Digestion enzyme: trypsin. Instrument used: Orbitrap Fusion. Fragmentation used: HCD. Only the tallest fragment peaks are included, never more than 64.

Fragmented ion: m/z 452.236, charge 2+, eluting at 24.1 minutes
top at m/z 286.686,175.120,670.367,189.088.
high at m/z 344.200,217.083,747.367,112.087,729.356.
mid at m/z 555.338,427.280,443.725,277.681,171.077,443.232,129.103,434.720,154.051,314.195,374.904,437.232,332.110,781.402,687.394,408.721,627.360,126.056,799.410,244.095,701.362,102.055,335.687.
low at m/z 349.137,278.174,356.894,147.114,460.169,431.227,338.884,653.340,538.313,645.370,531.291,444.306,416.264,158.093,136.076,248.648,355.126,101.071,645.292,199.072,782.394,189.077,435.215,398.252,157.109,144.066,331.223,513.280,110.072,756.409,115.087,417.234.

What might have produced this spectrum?
SEDQLRR, probability 0.99

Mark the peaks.
imm. Q 101.071; imm. E 102.055; imm. R-NH3 112.087; y(1)-H2O 157.109; y(1)-NH3 158.093; y(1) 175.120; a(2) 189.088; b(2)-H2O 199.072; b(2) 217.083; DQ internal 244.095; y(4)-NH3++ 278.174; y(4)++ 286.686; y(2)-NH3 314.195; y(2) 331.223; b(3) 332.110; y(5)-NH3++ 335.687; y(5)++ 344.200; QLR internal 398.252; y(6)++ 408.721; y(3)-NH3 427.280; parent-H2O++ 443.232; parent-NH3++ 443.725; y(3) 444.306; b(4) 460.169; DQLR internal 513.280; y(4)-NH3 555.338; y(5)-NH3 670.367; y(5) 687.394; a(6) 701.362; b(6) 729.356; y(6)-NH3 799.410

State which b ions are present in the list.
b2, b3, b4 and b6.

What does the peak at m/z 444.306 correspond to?
You are looking at y(3) at m/z 444.306, which corresponds to the last 3 residues (LRR), charge 1+.

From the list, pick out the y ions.
y1, y2, y3, y4, y5 and y6.